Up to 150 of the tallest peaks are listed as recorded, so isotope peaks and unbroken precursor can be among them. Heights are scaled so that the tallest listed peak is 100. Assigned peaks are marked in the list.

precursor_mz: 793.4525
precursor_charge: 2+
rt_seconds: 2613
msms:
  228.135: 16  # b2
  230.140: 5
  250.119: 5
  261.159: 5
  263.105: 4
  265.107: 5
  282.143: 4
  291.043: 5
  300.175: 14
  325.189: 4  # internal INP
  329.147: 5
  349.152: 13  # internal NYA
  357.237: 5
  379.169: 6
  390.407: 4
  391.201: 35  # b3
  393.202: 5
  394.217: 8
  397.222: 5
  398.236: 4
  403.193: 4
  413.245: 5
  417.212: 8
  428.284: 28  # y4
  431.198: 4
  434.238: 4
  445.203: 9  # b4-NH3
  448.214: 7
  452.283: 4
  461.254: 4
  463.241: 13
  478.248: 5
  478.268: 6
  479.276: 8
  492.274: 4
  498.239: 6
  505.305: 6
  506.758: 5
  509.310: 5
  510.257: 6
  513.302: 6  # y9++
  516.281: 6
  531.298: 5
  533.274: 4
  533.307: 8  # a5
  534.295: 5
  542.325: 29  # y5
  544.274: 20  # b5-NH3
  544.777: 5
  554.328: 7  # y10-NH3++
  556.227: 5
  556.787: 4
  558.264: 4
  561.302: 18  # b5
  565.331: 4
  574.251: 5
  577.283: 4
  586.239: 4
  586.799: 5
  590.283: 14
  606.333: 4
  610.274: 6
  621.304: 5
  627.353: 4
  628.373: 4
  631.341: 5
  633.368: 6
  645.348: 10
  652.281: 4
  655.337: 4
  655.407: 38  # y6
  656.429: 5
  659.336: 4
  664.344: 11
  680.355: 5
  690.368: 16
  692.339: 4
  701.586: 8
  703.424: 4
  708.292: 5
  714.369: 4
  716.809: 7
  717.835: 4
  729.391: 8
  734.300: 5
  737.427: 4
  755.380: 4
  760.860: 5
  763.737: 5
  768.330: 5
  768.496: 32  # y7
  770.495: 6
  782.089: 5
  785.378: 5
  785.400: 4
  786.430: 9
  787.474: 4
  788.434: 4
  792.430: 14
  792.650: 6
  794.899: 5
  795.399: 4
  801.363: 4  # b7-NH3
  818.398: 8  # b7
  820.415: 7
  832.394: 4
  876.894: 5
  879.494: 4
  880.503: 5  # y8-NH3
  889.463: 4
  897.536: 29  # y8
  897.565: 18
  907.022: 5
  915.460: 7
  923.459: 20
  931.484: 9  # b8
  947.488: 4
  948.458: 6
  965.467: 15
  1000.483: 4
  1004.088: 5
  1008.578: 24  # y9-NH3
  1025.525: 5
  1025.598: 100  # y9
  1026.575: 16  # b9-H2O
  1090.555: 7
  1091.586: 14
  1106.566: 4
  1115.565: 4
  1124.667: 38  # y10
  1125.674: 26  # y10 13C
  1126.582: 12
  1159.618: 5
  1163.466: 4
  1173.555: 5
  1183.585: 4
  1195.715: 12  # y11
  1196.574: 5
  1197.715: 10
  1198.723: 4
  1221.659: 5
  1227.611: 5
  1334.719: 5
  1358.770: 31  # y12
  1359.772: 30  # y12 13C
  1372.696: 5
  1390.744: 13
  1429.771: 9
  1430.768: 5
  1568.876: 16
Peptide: INYAVQEIINPALK - near certain
Formula: C73H120N18O21; Theoretical neutral mass: 1584.8875 Da; Share of listed intensity explained: 44%; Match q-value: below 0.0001

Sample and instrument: The sample was taken from Caulobacter vibrioides NA1000. Experimental condition: strain: NA1000; medium: PYE. Proteolytic enzyme: trypsin. Instrument = timsTOF Pro.